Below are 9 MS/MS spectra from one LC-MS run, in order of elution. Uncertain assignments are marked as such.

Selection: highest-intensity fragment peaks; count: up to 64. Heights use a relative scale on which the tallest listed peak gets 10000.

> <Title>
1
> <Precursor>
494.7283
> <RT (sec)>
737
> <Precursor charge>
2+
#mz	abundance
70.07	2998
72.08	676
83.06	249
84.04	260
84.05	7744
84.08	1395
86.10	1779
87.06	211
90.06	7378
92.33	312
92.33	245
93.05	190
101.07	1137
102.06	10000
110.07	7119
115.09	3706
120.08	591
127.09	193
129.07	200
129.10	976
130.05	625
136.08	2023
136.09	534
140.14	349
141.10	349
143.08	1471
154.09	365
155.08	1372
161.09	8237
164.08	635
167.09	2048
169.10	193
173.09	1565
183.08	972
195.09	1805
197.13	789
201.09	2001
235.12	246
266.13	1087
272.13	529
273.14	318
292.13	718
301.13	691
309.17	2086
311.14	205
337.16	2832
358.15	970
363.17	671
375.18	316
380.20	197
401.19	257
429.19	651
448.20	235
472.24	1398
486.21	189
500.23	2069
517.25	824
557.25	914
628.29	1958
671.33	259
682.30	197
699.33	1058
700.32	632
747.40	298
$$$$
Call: AAGHYQAEAA (prob. 99%)
Ion assignments: immonium E-H2O = 84.05; y1 = 90.06; immonium Q = 101.07; immonium E = 102.06; immonium H = 110.07; a2 = 115.09; internal AG = 129.07; immonium Y = 136.08; b2 = 143.08; y2 = 161.09; internal GH-CO = 167.09; internal AE-CO = 173.09; internal AE-H2O = 183.08; internal GH = 195.09; internal AE = 201.09; internal AGH = 266.13; y3-H2O = 272.13; internal HY-CO = 273.14; internal HY = 301.13; a4 = 309.17; b4 = 337.16; internal GHY = 358.15; internal HYQ = 429.19; a5 = 472.24; internal GHYQ = 486.21; b5 = 500.23; b6 = 628.29; a7 = 671.33; b7-NH3 = 682.30; b7 = 699.33

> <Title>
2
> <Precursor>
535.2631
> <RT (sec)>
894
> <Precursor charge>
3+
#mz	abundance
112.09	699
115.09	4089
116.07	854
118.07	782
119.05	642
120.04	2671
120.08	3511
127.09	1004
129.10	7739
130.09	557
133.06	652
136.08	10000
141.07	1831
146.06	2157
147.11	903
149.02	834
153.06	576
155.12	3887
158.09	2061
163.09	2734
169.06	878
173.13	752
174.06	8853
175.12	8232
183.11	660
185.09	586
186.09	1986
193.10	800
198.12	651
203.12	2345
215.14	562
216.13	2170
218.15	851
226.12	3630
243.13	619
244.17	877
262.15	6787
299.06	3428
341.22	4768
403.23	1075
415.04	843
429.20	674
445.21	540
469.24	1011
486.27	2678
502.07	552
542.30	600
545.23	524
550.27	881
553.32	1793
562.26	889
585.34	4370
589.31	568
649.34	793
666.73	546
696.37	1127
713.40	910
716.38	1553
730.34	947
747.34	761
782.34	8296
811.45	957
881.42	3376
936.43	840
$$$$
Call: SKNN(+0.98)GIDPQVM(+15.99)VER (prob. 75%) or SKN(+0.98)NGIDPQVM(+15.99)VER (prob. 10%)
Ion assignments (first sequence): immonium R-NH3 = 112.09; y1-NH3 = 158.09; y1 = 175.12; b2-H2O = 198.12; b2 = 216.13; y3 = 403.23; b4 = 445.21; y4-CH4SO = 486.27; y4 = 550.27; y5-CH4SO = 585.34; y5 = 649.34; b7 = 730.34

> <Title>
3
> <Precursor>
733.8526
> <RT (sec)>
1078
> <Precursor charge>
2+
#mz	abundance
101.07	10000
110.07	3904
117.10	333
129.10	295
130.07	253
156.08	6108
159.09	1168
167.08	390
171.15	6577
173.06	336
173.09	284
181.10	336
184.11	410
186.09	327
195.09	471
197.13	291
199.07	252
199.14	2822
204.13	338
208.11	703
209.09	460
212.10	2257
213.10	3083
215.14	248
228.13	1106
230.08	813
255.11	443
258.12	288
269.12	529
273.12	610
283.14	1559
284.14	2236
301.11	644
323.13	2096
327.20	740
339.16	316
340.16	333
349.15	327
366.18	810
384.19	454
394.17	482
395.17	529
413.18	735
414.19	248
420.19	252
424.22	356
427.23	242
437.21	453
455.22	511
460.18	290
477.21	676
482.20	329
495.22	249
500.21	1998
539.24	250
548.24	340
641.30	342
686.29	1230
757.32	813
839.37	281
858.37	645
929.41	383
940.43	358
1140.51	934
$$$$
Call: VVQPNATAWSEAGH (prob. 99%)
Ion assignments: immonium Q = 101.07; immonium H = 110.07; y1 = 156.08; immonium W = 159.09; a2 = 171.15; internal AT = 173.09; internal PN-CO = 184.11; internal NA = 186.09; y2-H2O = 195.09; b2 = 199.14; internal PN = 212.10; y2 = 213.10; internal VQ = 228.13; internal AW = 258.12; internal PNA = 283.14; y3 = 284.14; b3 = 327.20; internal QPN = 340.16; internal PNAT = 384.19; y4-H2O = 395.17; y4 = 413.18; internal PNATA = 455.22; y5-H2O = 482.20; y5 = 500.21; internal PNATAW = 641.30; y6 = 686.29; y7 = 757.32; y8 = 858.37; y9 = 929.41; y11 = 1140.51

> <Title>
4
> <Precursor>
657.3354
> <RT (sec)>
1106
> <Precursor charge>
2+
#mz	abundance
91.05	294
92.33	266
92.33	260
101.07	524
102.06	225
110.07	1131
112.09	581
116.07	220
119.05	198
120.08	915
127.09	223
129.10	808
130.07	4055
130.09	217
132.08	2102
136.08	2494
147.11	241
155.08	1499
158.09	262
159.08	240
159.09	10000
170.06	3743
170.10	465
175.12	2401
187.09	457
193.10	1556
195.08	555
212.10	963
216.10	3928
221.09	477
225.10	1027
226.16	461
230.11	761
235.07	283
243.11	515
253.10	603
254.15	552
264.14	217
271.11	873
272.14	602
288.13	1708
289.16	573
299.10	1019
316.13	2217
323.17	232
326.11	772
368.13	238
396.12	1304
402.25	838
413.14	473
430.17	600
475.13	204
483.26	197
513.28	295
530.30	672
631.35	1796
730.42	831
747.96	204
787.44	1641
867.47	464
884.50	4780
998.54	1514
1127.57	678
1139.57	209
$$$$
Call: WENPGVTQLNR (prob. 99%)
Ion assignments: immonium Q = 101.07; immonium E = 102.06; immonium R-NH3 = 112.09; internal PG-CO = 127.09; internal PG = 155.08; y1-NH3 = 158.09; immonium W = 159.09; y1 = 175.12; internal NP = 212.10; internal TQ = 230.11; internal PGV = 254.15; y2-NH3 = 272.14; a2 = 288.13; y2 = 289.16; b2 = 316.13; y3 = 402.25; b3-NH3 = 413.14; b3 = 430.17; internal PGVTQ = 483.26; y4-NH3 = 513.28; y4 = 530.30; y5 = 631.35; y6 = 730.42; y7 = 787.44; y8-NH3 = 867.47; y8 = 884.50; y9 = 998.54; y10 = 1127.57

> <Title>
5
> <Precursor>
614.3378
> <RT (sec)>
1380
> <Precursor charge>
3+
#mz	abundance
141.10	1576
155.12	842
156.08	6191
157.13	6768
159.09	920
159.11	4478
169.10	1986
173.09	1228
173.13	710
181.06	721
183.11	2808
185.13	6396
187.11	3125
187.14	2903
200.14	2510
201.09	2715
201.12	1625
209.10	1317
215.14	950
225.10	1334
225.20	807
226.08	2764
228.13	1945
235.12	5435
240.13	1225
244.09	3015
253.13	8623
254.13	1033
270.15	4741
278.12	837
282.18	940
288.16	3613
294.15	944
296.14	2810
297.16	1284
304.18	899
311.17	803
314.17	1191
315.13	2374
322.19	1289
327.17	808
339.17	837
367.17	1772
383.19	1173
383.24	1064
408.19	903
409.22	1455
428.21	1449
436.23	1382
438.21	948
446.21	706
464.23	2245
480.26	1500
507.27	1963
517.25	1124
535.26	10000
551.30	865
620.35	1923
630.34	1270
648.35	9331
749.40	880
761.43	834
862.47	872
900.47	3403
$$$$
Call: LAENLSVTLPAASHAIPH (prob. 65%)
Ion assignments: y1 = 156.08; a2 = 157.13; b2 = 185.13; y2-H2O = 235.12; internal PAA = 240.13; y2 = 253.13; internal SVT-H2O = 270.15; internal ASH-H2O = 278.12; internal LPA = 282.18; internal SVT = 288.16; internal ASH = 296.14; b3 = 314.17; internal AEN = 315.13; internal HAI = 322.19; internal PAAS = 327.17; internal AASH = 367.17; internal SHAI = 409.22; b4 = 428.21; internal PAASH = 464.23; internal PAASHA = 535.26; y9 = 900.47

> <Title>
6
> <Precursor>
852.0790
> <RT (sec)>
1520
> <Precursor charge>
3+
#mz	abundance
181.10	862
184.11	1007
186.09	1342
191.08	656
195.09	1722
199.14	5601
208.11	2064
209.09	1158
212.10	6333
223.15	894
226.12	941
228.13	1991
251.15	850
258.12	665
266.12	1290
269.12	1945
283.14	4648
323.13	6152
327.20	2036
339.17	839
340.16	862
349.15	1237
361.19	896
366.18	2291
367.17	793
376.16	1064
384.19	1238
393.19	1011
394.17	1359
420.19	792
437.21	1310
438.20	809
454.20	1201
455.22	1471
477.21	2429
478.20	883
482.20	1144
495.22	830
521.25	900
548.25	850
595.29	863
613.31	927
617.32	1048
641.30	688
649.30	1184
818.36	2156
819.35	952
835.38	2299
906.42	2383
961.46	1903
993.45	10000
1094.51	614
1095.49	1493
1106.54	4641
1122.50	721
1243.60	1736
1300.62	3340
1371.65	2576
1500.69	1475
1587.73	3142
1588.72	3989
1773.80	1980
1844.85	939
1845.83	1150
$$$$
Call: VVQPNATAWSEAGHISAWQQW(+31.99)R (prob. 85%)
Ion assignments: internal PN-CO = 184.11; internal NA = 186.09; internal GH = 195.09; b2 = 199.14; internal PN = 212.10; internal HI-CO = 223.15; internal QP = 226.12; internal VQ = 228.13; internal HI = 251.15; internal AW = 258.12; internal AGH = 266.12; internal PNA = 283.14; b3 = 327.20; internal QPN = 340.16; y2-NH3 = 376.16; internal PNAT = 384.19; y2 = 393.19; internal PNATA = 455.22; y3 = 521.25; internal PNATAW = 641.30; y4 = 649.30; y5-NH3 = 818.36; y5 = 835.38; y6 = 906.42; y7 = 993.45; y8 = 1106.54; y9 = 1243.60; y10 = 1300.62; y11 = 1371.65; y12 = 1500.69; y13 = 1587.73; y13 13C = 1588.72; y14 = 1773.80; y15 = 1844.85

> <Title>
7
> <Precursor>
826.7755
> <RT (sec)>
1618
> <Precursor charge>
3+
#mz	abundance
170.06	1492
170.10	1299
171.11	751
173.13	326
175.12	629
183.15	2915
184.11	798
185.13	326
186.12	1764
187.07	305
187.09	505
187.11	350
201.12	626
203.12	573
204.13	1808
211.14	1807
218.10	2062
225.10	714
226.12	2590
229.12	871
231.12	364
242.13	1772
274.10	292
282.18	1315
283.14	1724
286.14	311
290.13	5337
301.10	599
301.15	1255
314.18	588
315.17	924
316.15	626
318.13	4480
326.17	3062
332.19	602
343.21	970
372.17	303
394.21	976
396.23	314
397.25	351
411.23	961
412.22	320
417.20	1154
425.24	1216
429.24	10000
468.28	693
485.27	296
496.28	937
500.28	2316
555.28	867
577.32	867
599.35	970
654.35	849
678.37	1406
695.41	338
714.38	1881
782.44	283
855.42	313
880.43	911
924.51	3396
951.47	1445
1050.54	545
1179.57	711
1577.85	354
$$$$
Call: WMVALDGKPLASGEVPLDVAPQGK (prob. 90%)
Ion assignments: internal VA = 171.11; internal PL-CO = 183.15; internal AL = 185.13; y2-H2O = 186.12; internal GE = 187.07; y2-NH3 = 187.11; internal LD-CO = 201.12; internal MV-CO = 203.12; y2 = 204.13; internal PL = 211.14; internal PQ = 226.12; internal LD = 229.12; internal MV = 231.12; y5-NH3^2+ = 242.13; internal SGE = 274.10; internal PLA = 282.18; internal PQG = 283.14; internal LDG = 286.14; a2 = 290.13; internal DGK = 301.15; y3-H2O = 314.18; y3-NH3 = 315.17; b2 = 318.13; internal EVP = 326.17; y3 = 332.19; internal VAPQ = 396.23; y4-H2O = 411.23; y4-NH3 = 412.22; b3 = 417.20; internal VPLD = 425.24; y4 = 429.24; internal PLDVA = 496.28; y5 = 500.28; internal PLASGE = 555.28; y6 = 599.35; y7 = 714.38; y9 = 924.51; y16 = 1577.85

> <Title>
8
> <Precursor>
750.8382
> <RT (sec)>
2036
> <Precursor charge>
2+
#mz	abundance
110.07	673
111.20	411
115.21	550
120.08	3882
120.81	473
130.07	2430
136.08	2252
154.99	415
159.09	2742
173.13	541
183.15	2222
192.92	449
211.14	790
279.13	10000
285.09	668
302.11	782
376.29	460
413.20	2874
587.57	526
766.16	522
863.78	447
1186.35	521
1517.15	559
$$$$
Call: WDLPLSDMYTPY (prob. 60%)
Ion assignments: immonium Y = 136.08; immonium W = 159.09; internal LP-CO = 183.15; internal LP = 211.14; y2 = 279.13; b2 = 302.11; internal PLSD = 413.20

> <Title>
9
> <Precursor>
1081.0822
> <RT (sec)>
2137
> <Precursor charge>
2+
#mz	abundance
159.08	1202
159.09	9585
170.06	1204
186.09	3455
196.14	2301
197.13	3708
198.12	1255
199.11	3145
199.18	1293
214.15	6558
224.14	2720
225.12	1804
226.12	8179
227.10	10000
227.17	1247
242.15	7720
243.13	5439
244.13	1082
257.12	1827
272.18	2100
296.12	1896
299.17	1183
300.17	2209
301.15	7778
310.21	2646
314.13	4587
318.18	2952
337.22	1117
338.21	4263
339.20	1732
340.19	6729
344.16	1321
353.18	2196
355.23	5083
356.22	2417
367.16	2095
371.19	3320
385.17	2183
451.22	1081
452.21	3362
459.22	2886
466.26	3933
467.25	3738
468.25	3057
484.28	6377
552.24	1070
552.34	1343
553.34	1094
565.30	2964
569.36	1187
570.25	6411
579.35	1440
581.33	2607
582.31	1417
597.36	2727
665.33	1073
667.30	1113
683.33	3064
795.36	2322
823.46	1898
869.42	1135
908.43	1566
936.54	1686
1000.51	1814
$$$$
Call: QLIELPELPQPESAGQLWL (prob. 90%)
Ion assignments: immonium W = 159.09; a2 = 214.15; b2-H2O = 224.14; b2-NH3 = 225.12; b2 = 242.15; internal AGQ = 257.12; internal PES-H2O = 296.12; internal GQL = 299.17; y2-H2O = 300.17; internal PES = 314.13; y2 = 318.18; b3-H2O = 337.22; b3-NH3 = 338.21; internal LPQ = 339.20; internal ELP = 340.19; internal SAGQ = 344.16; b3 = 355.23; internal LIE = 356.22; internal PESA = 385.17; internal PQPE = 452.21; b4-H2O = 466.26; b4-NH3 = 467.25; internal ELPQ = 468.25; b4 = 484.28; internal PELPQ = 565.30; a5 = 569.36; internal PESAGQ = 570.25; b5-H2O = 579.35; b5 = 597.36; b7 = 823.46; b8 = 936.54; y9 = 1000.51

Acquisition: The digestion used trypsin. Fragmentation technique: HCD.